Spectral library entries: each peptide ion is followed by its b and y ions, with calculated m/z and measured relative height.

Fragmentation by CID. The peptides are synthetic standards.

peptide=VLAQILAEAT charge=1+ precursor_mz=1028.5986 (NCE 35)
525.340 4 b5
638.424 9 b6
709.461 12 b7
745.409 1 y7
838.503 48 b8
909.540 100 b9

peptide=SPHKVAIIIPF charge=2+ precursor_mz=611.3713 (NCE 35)
185.092 2 b2
263.139 100 y2
322.151 5 b3
376.223 16 y3
423.763 3 b8++
450.246 1 b4
480.305 13 b9++
489.307 3 y4
519.329 72 y9++
528.832 11 b10++
549.314 4 b5
567.855 3 y10++
602.391 5 y5
620.352 4 b6
733.436 7 b7
772.497 1 y7
846.520 17 b8
900.592 4 y8
959.604 92 b9
1037.651 6 y9

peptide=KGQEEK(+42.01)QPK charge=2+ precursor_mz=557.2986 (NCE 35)
186.124 4 b2
244.166 38 y2
314.182 4 b3
336.190 5 y5++
372.224 7 y3
400.711 10 y6++
443.225 4 b4
464.740 9 y7++
493.251 5 y8++
542.330 53 y4
572.267 3 b5
671.372 18 y5
742.373 14 b6
800.415 8 y6
870.432 76 b7
928.473 17 y7
985.495 100 y8

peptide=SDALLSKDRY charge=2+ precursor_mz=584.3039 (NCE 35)
203.066 9 b2
274.103 32 b3
334.672 2 y5++
338.182 22 y2
387.187 19 b4
391.214 8 y6++
447.756 17 y7++
453.209 17 y3
483.274 100 y8++
493.767 22 b9++
500.271 8 b5
540.788 5 y9++
668.336 91 y5
781.420 63 y6
830.425 10 b8
894.504 7 y7
965.541 3 y8

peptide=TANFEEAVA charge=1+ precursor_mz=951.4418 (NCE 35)
563.246 2 b5
692.289 6 b6
763.326 22 b7
779.357 2 y7
862.394 100 b8

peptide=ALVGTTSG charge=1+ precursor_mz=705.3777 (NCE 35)
264.119 4 y3
284.197 5 b3
341.218 8 b4
365.167 5 y4
422.188 31 y5
442.266 61 b5
521.257 100 y6
543.314 78 b6
630.346 82 b7
634.341 4 y7